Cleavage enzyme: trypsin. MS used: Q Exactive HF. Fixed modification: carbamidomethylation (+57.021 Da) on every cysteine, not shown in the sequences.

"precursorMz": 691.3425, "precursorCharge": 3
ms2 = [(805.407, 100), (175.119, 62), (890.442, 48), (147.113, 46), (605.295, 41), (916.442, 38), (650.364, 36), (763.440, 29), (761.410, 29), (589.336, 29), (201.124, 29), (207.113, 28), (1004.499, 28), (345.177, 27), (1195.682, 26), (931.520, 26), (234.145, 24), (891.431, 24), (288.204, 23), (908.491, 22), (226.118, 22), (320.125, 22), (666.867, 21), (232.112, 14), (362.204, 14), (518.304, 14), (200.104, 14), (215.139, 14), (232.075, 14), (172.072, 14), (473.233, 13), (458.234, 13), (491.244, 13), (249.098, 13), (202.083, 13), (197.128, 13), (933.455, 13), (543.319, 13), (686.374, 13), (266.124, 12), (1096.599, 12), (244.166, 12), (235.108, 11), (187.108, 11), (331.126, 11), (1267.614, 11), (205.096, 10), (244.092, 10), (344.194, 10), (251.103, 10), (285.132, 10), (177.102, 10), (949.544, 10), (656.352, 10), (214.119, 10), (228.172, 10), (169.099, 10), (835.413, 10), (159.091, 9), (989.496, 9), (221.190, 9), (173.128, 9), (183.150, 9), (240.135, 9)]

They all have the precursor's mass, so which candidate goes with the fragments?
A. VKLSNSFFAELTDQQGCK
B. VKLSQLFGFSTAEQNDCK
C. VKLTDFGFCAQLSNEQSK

VKLTDFGFCAQLSNEQSK (C). Matched b and y ions stand at 2 for A, 2 for B and 12 for C.

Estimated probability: 99%
Interpreted peaks:
| m/z | ion |
|---|---|
| 147.113 | y_1 |
| 234.145 | y_2 |
| 362.204 | y_3 |
| 491.244 | y_4 |
| 605.295 | y_5 |
| 805.407 | y_7 |
| 933.455 | y_8 |
| 1004.499 | y_9 |
| 228.172 | b_2 |
| 761.410 | b_7 |
| 908.491 | b_8 |
| 1267.614 | b_11 |
| 344.194 | y_3-H2O |
| 345.177 | y_3-NH3 |
| 473.233 | y_4-H2O |
| 916.442 | y_8-NH3 |
| 458.234 | y_8-H2O++ |
| 320.125 | internal DFG |
| 331.126 | internal SNE |